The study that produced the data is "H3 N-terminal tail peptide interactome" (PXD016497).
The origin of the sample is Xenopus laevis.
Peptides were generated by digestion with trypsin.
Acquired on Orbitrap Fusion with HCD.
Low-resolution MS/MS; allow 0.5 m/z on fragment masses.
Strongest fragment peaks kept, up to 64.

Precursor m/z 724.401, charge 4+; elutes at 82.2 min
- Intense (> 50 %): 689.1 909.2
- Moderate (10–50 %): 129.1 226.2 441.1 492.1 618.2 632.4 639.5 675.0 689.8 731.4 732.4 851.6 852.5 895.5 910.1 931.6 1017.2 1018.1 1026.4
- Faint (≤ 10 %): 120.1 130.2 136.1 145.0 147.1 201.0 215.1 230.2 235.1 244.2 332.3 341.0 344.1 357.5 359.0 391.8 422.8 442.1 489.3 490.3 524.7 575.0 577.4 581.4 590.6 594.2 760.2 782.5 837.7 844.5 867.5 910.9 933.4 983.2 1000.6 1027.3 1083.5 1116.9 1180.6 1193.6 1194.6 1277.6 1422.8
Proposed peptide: DLPRIEGRPGATLPPMDFSILETKLK
Certainty: 99%
PTMs: none; Formula: C130H216N34O38S; Calculated monoisotopic mass: 2893.5735 Da; Bonds covered: 11 of 25; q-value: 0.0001; Organism: Xenopus laevis; Observed mass: 2893.575 Da; Residues the ladder does not order: D1-T12, P15-M16, T23-L25
Fragment ions: 147.1 (y1), 489.3 (y4), 618.2 (y5), 731.4 (y6), 844.5 (y7), 422.8 (y7 2+), 931.6 (y8), 1193.6 (y10), 760.2 (y13 2+), 632.4 (b12 2+), 689.1 (b13 2+), 492.1 (b14 3+), 851.6 (b16 2+), 909.2 (b17 2+), 1026.4 (b19 2+), 129.1 (y1-H2O), 577.4 (b5-H2O), 1194.6 (b22-H2O 2+), 201.0 (a2), 120.1 (F immonium), 490.3 (y4 13C), 732.4 (y6 13C)